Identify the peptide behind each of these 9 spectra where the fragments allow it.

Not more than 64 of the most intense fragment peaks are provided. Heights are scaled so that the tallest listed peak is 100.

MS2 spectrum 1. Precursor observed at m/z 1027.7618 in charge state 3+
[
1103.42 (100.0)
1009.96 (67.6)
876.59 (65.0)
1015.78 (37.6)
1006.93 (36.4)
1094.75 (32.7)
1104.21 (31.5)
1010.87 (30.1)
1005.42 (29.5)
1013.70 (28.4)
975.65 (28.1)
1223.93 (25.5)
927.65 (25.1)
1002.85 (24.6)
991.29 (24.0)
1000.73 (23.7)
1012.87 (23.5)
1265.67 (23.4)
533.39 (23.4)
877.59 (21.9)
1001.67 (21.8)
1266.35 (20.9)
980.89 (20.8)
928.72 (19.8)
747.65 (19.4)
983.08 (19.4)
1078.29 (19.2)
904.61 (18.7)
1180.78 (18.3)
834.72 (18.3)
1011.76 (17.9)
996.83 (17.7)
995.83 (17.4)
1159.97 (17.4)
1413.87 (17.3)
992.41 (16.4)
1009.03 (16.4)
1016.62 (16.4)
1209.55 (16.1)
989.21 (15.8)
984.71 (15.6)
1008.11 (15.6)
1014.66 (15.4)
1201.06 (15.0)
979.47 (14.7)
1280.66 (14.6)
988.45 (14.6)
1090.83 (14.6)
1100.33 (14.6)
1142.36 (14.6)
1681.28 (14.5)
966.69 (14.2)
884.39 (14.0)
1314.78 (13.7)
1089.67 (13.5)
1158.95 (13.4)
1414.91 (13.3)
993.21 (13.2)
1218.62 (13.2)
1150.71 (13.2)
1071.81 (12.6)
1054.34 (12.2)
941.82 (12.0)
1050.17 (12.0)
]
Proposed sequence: MGM(+15.99)ADIYEGNTDVN(+0.98)GEDYNVETLDENR
ID confidence: tentative
Other candidates: M(+15.99)GMADIYEGNTDVN(+0.98)GEDYNVETLDENR [tentative]
The doubt is over which residue is modified.
Marked peaks (first sequence): 533.39 (y4), 747.65 (y6), 876.59 (y7), 877.59 (y7+i), 927.65 (b8), 975.65 (y8), 1054.34 (b19(2+)), 1078.29 (y19(2+)), 1089.67 (y9), 1094.75 (b20-H2O(2+)), 1103.42 (b20(2+)), 1218.62 (b22(2+)), 1266.35 (b23-H2O(2+)), 1280.66 (y22(2+)), 1314.78 (b12)

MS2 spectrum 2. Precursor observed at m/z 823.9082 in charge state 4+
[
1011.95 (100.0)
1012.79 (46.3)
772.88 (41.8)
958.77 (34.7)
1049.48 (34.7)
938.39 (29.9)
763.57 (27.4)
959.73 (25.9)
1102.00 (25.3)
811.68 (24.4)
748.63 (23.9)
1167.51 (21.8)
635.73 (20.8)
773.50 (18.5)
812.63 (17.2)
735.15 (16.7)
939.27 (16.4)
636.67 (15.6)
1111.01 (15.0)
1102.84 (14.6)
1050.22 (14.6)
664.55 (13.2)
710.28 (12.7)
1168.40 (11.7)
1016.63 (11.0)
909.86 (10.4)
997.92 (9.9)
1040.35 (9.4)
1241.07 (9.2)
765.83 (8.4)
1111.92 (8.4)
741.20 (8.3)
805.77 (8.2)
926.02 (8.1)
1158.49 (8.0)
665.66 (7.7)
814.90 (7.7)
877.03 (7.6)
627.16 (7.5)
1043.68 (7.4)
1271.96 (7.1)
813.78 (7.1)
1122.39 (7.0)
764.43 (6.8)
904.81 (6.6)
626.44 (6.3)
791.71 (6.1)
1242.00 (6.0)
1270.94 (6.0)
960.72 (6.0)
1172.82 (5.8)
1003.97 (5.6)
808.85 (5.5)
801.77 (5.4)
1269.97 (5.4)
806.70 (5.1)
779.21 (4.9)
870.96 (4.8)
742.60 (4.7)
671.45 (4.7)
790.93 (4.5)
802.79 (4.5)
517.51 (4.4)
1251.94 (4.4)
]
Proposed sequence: VDATVEHDLSQ(+0.98)EHEVQGFPTIFFFVDGVK via the M+1 peak
ID confidence: tentative
Other candidates: VDATVEHDLSQEHEVQ(+0.98)GFPTIFFFVDGVK via the M+1 peak [speculative]; VDATVEHDLSQEHEVQGFPTIFFFVDGVK via the M+2 peak [speculative]
Either deamidation, or the instrument picked a heavier isotope.
Marked peaks (first sequence): 517.51 (y5), 635.73 (y11(2+)), 664.55 (y6), 801.77 (y14(2+)), 811.68 (y7), 958.77 (y8), 959.73 (y8+i), 1011.95 (b18(2+)), 1016.63 (b27(3+)), 1172.82 (y10), 1251.94 (y11-H2O), 1269.97 (y11), 1270.94 (y22(2+))

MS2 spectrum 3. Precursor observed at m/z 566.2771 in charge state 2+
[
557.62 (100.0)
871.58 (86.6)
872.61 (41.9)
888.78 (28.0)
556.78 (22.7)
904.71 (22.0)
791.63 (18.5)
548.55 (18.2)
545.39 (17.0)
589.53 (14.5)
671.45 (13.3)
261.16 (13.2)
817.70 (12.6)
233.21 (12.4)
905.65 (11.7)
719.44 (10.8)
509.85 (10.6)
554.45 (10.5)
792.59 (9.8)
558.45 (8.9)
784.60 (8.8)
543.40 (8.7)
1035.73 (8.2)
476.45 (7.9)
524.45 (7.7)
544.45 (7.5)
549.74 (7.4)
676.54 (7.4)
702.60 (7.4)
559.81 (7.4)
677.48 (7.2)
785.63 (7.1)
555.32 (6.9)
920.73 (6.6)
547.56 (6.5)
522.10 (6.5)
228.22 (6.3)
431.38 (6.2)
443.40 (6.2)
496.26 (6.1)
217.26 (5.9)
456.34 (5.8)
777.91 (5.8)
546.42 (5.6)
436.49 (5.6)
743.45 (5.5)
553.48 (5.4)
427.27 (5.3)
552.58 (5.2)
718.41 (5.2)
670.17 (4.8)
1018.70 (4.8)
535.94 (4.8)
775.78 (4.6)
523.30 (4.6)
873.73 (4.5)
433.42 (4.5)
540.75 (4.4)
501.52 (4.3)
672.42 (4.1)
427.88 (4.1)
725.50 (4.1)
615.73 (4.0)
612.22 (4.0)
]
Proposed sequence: LFSIDW(+31.99)YR
ID confidence: fair
Marked peaks: 233.21 (a2), 261.16 (b2), 433.42 (a4), 443.40 (b4-H2O), 509.85 (y7(2+)), 557.62 (p-H2O(2+)), 671.45 (y4), 672.42 (y4+i), 784.60 (y5), 871.58 (y6), 872.61 (y6+i), 1018.70 (y7)

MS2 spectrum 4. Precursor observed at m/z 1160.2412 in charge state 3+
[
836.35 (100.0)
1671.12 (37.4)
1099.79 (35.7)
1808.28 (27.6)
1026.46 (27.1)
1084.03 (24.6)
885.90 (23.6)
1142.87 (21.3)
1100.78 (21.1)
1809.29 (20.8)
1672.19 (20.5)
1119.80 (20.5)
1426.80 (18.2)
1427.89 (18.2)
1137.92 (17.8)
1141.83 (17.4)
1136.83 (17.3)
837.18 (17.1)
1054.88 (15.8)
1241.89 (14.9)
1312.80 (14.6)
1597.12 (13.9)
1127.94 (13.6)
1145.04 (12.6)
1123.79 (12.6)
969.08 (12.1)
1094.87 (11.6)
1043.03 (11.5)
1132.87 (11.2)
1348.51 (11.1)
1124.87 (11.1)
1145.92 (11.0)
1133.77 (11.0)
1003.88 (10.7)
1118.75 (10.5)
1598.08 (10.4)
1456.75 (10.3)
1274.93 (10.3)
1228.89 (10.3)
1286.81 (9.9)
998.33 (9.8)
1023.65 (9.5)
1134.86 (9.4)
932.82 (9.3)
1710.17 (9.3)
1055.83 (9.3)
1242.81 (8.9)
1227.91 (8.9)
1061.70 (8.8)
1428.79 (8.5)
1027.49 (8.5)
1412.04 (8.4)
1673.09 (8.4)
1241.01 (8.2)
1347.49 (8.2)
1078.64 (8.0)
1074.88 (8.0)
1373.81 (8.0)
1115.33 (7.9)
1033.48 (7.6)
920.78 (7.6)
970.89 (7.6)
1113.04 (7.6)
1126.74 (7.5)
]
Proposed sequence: SLVFTTDYAGVSADPIAVPAQFQPYGEIFM(+15.99)AR via the M+1 peak
ID confidence: tentative
Other candidates: SLVFTTDYAGVSADPIAVPAQ(+0.98)FQPYGEIFM(+15.99)AR [speculative]; SLVFTTDYAGVSADPIAVPAQFQ(+0.98)PYGEIFM(+15.99)AR [speculative]
Either deamidation, or the instrument picked a heavier isotope.
Marked peaks (first sequence): 836.35 (y14(2+)), 885.90 (y15(2+)), 970.89 (a9), 1026.46 (y18(2+)), 1074.88 (y19-H2O(2+)), 1084.03 (y19(2+)), 1099.79 (y9), 1100.78 (y9+i), 1136.83 (b11-H2O), 1227.91 (y10), 1241.01 (y23(2+)), 1241.89 (b12), 1242.81 (b12+i), 1312.80 (b13), 1671.12 (y14), 1672.19 (y14+i), 1808.28 (b18), 1809.29 (b18+i)

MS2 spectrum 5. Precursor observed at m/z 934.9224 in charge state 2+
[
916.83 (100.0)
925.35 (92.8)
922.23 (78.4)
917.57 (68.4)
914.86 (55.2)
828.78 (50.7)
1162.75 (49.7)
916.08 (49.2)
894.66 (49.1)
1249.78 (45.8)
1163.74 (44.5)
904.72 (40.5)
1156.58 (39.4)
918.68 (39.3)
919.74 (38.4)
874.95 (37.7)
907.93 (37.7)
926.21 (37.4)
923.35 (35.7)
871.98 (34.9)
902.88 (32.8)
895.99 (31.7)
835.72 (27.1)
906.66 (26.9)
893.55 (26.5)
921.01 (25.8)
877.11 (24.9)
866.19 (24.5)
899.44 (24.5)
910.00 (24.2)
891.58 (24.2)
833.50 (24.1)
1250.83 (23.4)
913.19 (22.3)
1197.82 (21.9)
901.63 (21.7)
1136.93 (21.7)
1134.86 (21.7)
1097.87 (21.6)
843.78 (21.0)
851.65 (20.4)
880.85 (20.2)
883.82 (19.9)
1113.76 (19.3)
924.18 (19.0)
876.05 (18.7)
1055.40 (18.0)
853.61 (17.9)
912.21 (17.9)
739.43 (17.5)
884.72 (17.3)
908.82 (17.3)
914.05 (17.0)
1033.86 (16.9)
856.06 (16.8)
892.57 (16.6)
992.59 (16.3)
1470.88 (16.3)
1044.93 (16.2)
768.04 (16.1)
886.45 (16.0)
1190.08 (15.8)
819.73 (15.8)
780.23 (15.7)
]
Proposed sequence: VLGEGYSPDDEEDMAIK via the M+1 peak
ID confidence: tentative
Marked peaks: 828.78 (y15(2+)), 835.72 (y7), 925.35 (p-H2O(2+)), 1162.75 (y10), 1163.74 (y10+i), 1249.78 (y11), 1250.83 (y11+i)

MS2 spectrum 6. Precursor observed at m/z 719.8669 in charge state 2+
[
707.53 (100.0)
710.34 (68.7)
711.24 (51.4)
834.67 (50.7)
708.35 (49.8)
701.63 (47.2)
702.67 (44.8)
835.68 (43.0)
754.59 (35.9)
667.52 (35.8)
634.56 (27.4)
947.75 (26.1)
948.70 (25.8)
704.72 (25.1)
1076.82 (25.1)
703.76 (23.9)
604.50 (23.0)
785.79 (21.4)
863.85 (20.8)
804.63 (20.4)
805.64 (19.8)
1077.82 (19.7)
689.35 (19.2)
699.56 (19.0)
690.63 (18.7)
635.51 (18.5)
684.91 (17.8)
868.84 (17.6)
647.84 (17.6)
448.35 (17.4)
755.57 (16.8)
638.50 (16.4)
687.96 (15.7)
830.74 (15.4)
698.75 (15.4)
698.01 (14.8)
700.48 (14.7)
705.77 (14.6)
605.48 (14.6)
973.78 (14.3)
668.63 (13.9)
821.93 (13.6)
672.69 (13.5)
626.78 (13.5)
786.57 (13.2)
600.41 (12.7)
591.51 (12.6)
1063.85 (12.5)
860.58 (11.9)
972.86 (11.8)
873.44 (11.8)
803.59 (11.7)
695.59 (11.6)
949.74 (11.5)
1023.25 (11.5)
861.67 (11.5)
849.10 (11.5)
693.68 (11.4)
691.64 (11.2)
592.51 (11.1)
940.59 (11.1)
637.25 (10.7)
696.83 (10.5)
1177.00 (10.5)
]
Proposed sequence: FDVELLSWDSVK via the M+1 peak
ID confidence: speculative
Marked peaks: 448.35 (y4), 604.50 (b5), 634.56 (y5), 699.56 (b6-H2O), 710.34 (p-H2O(2+)), 804.63 (b7), 834.67 (y7), 947.75 (y8), 1076.82 (y9), 1077.82 (y9+i)

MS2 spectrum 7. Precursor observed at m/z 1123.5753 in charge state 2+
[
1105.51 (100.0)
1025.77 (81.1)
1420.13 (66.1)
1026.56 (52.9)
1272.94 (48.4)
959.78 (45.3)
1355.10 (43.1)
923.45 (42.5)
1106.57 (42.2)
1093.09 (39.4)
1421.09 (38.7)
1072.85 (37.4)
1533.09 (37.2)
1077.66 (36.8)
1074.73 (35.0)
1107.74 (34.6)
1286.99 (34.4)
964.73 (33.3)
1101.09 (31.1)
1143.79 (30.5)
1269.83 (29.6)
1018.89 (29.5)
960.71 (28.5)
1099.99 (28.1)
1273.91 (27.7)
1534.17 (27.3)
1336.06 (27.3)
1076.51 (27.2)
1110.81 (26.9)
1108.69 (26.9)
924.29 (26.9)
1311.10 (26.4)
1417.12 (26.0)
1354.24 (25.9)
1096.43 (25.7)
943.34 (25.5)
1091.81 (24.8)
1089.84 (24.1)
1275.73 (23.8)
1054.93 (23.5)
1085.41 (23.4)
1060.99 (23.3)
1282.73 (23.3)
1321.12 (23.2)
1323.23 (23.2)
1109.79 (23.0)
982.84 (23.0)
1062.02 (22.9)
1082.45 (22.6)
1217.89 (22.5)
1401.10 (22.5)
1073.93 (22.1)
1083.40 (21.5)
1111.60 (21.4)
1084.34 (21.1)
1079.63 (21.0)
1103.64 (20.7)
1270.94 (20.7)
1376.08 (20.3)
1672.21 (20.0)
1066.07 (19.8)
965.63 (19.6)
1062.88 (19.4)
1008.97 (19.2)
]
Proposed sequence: VGENEALLFEALNVNDELQK via the M+1 peak
ID confidence: good
Calculated monoisotopic mass: 2244.1274 Da | Explained intensity: 23% | Backbone bonds with an ion: 7 of 19 | Residues whose order the peaks leave open: V1-L7, V14-K20
Marked peaks: 959.78 (y8), 960.71 (y8+i), 1072.85 (y9), 1143.79 (y10), 1272.94 (y11), 1273.91 (y11+i), 1286.99 (b12), 1401.10 (b13), 1420.13 (y12), 1421.09 (y12+i), 1533.09 (y13), 1534.17 (y13+i)

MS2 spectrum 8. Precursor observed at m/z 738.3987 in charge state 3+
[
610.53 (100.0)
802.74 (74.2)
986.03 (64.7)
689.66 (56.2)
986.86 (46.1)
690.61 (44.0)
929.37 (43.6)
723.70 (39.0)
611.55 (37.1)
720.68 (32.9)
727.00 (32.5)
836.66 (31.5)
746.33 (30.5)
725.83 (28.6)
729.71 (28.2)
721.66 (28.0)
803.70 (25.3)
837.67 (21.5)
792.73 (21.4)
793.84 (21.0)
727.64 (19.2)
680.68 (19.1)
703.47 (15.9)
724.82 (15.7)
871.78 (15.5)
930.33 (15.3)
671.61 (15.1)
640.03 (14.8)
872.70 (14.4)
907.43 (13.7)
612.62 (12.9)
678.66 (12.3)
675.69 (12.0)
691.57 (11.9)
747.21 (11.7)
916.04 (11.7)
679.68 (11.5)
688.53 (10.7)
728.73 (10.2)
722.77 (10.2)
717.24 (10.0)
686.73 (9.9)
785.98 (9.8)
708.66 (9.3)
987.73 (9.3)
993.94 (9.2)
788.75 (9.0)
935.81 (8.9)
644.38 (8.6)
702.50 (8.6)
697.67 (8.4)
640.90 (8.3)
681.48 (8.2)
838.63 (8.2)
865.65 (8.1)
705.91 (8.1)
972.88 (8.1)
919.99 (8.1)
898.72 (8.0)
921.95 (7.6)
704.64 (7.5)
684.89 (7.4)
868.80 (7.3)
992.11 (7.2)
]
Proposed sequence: DQLDSALEGVDLVIIPAGIPR with a sodium ion in place of a proton (+21.982 Da); the site is not settled
ID confidence: tentative
Marked peaks: 610.53 (y6), 611.55 (y6+i), 640.03 (b12(2+)), 671.61 (y13(2+)), 689.66 (b13(2+)), 723.70 (y7), 724.82 (y7+i), 746.33 (b14(2+)), 792.73 (y15(2+)), 802.74 (b15(2+)), 836.66 (y8), 837.67 (y8+i), 871.78 (y17(2+)), 929.37 (y18(2+)), 935.81 (y9), 986.03 (y19(2+))

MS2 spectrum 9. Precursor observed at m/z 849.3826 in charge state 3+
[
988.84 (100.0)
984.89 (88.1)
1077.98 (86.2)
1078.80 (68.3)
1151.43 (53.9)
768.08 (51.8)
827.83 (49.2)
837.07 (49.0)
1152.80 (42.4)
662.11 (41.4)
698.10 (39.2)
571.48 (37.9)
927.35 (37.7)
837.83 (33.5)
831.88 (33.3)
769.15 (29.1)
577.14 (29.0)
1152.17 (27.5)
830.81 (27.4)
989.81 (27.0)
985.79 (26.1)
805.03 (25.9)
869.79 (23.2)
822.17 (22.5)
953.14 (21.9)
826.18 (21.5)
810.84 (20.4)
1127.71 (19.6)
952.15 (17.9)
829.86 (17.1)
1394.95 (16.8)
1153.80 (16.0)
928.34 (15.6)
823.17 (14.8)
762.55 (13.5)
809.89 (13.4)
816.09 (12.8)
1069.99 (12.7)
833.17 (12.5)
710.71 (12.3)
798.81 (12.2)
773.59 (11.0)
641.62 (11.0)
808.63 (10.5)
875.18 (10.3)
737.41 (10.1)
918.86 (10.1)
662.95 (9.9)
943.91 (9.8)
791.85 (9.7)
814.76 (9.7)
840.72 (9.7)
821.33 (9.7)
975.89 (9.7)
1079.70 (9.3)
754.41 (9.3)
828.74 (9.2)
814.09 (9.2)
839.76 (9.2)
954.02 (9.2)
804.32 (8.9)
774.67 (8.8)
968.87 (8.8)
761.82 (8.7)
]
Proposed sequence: DQM(+15.99)WDDSNTLGPHEIHSYLNR via the M+2 peak
ID confidence: speculative
Other candidates: DQM(+15.99)WDDSNTLGPHEIHSYLN(+0.98)R via the M+1 peak [speculative]; DQM(+15.99)WDDSN(+0.98)TLGPHEIHSYLNR via the M+1 peak [speculative]
Either deamidation, or the instrument picked a heavier isotope.
Marked peaks (first sequence): 577.14 (b4), 662.11 (y11(2+)), 768.08 (y19(3+)), 822.17 (b14(2+)), 826.18 (y14(2+)), 927.35 (y16(2+)), 984.89 (y17(2+)), 1077.98 (y18(2+)), 1151.43 (y19(2+))

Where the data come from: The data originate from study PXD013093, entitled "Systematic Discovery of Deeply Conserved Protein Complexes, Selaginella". The origin of the sample is Selaginella moellendorffii. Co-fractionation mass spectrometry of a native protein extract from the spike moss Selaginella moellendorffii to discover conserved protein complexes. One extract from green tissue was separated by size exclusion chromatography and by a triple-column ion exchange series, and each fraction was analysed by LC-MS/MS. Enzyme: trypsin. Data acquired on Orbitrap Fusion Lumos. Expect fragment mass errors of up to 0.5 m/z.